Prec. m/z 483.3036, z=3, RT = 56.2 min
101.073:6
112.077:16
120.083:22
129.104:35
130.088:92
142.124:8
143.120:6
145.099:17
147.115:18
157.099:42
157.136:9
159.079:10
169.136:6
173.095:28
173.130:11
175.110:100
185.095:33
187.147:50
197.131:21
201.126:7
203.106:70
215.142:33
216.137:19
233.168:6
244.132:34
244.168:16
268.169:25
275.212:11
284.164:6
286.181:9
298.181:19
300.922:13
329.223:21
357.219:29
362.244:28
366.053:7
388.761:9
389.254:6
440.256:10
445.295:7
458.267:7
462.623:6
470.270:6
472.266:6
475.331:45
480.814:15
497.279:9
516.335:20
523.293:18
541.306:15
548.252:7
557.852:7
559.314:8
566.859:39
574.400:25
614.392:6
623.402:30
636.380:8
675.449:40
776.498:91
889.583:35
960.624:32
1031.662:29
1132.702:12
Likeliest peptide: TTLTAAITTVLSKK
ID confidence: almost certain, 99%
Also possible: none in contention
PTMs: none; Bonds covered: 12 of 13; Source protein: Elongation factor Tu (tuf, A0A1D2KGU1); Protein's organism: Brochothrix thermosphacta; Precursor neutral mass: 1446.889 Da
Peak labels: 129.104 is y1-H2O | 130.088 is y1-NH3 | 145.099 is internal-TA-CO | 147.115 is y1 | 173.095 is internal-TA | 173.130 is internal-TV-CO | 175.110 is a2 | 185.095 is b2-H2O | 187.147 is internal-TL-CO | 197.131 is internal-TL-H2O | 201.126 is internal-TV | 203.106 is b2 | 215.142 is internal-TL | 216.137 is internal-SK | 244.132 is internal-TAA | 268.169 is internal-LTA-H2O | 275.212 is y2 | 286.181 is internal-LTA | 298.181 is b3-H2O | 329.223 is y6-H2O++ | 357.219 is internal-LTAA | 362.244 is y3 | 445.295 is y8++ | 470.270 is b5-H2O | 475.331 is y4 | 480.814 is y9++ | 516.335 is y10++ | 541.306 is b6-H2O | 557.852 is y11-H2O++ | 559.314 is b6 | 566.859 is y11++ | 574.400 is y5 | 614.392 is y12-H2O++ | 623.402 is y12++ | 675.449 is y6 | 776.498 is y7 | 889.583 is y8 | 960.624 is y9 | 1031.662 is y10 | 1132.702 is y11

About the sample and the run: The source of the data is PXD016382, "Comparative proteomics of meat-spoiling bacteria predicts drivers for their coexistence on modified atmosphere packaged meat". Recorded for this sample: material: bacterial cells; medium: meat simulation medium; time: exponential growth phase. Digestion was done with trypsin. The measurements used Q Exactive HF-X as the mass spectrometer and HCD for fragmentation.